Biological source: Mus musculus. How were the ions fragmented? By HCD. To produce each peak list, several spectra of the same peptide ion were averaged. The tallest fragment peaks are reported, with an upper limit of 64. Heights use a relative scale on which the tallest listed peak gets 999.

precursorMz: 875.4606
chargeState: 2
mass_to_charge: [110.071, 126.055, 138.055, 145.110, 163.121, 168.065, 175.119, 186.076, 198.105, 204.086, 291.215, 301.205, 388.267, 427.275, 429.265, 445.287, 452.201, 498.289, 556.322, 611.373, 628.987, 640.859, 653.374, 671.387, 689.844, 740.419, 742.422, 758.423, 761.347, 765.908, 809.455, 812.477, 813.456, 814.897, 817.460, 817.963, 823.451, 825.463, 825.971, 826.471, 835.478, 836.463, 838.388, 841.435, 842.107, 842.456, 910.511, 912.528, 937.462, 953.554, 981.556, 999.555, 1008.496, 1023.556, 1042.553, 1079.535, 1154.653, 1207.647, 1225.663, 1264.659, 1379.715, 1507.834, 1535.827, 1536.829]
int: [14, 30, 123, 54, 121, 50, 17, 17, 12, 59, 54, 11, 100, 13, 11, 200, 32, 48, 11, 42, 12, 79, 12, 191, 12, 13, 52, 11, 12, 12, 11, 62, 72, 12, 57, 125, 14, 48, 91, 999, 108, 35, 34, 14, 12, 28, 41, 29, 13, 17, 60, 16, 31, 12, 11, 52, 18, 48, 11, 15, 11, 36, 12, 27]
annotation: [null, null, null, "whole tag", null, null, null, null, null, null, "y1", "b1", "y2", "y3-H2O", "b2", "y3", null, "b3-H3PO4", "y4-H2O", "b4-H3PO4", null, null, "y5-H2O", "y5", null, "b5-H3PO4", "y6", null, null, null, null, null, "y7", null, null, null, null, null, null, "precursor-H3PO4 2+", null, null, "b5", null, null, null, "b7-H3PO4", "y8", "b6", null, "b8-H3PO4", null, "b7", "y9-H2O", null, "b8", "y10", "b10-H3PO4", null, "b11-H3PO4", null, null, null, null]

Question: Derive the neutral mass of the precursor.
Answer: Neutral mass: 1748.907 Da; formula: (m/z − 1.00728) × 2.

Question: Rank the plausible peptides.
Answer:
1. [+144.1021]-RQS[+79.9663]LEVAAPEGPK[+144.1021], 0.99